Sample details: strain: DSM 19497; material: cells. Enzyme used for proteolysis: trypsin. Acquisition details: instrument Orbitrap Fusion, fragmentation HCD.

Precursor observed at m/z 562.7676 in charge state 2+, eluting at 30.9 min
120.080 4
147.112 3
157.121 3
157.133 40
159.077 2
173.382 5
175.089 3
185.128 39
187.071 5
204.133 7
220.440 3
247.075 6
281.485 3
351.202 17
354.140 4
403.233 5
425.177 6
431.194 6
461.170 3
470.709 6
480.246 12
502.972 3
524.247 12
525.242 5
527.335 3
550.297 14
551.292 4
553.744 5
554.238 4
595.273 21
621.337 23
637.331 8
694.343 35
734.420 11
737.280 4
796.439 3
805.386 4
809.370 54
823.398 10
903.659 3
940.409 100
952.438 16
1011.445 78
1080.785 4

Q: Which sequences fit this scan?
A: IAMDVDEFGK
Confidence: 99%

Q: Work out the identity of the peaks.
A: 147.11 -> y1 +K; 204.13 -> y2 +G; 351.20 -> y3 +F; 480.25 -> y4 +E; 595.27 -> y5 +D; 694.34 -> y6 +V; 809.37 -> y7 +D; 940.41 -> y8 +M; 470.71 -> y8²⁺; 1011.45 -> y9 +A; 185.13 -> b2 +IA; 431.19 -> b4 +MD; 157.13 -> a2; 247.08 -> int. MD; 461.17 -> int. MDVD; 120.08 -> imm(F)
Likely also present: TDHAVLGEEIAFQGAK, 3+, precursor 562.62. Ions: 354.14 -> b3; 403.23 -> y4; 425.18 -> b4; 524.25 -> b5; 550.30 -> y5; 621.34 -> y6; 637.33 -> b6; 734.42 -> y7; 823.40 -> b8; 952.44 -> b9